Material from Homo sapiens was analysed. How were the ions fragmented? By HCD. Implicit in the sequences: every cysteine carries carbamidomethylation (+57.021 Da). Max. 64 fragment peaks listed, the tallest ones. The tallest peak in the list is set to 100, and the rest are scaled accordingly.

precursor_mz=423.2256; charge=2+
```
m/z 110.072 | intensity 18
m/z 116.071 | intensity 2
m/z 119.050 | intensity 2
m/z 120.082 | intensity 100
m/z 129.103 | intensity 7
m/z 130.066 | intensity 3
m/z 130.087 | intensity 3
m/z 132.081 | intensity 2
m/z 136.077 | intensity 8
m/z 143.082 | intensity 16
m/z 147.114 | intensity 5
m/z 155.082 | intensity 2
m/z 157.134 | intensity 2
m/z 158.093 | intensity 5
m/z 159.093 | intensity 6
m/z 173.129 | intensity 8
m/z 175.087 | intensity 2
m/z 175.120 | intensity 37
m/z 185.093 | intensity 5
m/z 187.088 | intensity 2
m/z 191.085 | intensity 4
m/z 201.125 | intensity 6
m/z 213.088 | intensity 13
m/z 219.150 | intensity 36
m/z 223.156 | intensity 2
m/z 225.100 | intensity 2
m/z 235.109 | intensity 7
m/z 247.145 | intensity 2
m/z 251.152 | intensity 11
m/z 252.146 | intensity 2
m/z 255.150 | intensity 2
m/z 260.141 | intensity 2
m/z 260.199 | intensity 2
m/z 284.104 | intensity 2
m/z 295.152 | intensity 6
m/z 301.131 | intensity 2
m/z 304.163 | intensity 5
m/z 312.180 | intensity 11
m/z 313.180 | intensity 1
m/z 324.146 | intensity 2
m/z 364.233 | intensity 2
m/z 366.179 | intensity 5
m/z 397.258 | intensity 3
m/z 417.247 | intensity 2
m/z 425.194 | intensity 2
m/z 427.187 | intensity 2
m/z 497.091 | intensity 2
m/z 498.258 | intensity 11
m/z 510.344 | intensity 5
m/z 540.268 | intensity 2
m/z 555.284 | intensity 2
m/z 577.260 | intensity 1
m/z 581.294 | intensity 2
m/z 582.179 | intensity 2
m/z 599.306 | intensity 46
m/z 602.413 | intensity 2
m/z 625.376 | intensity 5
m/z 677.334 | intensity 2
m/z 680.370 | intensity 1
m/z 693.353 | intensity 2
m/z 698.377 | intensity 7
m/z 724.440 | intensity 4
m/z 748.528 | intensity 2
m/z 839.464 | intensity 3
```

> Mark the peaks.
175.120 y(1); 312.180 y(2); 498.258 y(3); 599.306 y(4); 698.377 y(5); 247.145 b(2); 158.093 y(1)-NH3; 295.152 y(2)-NH3; 581.294 y(4)-H2O; 680.370 y(5)-H2O; 219.150 a(2); 173.129 int VT-CO; 201.125 int VT; 324.146 int WH; 425.194 int TWH; 110.072 H immonium; 120.082 F immonium; 159.093 W immonium

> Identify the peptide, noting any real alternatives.
1) FVTWHR	98%

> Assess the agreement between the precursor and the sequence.
theoretical_mz=423.2245; error=+2.6 ppm.

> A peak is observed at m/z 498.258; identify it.
You are looking at y(3) at m/z 498.258, which corresponds to the last 3 residues (WHR), charge 1+.

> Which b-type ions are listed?
b2.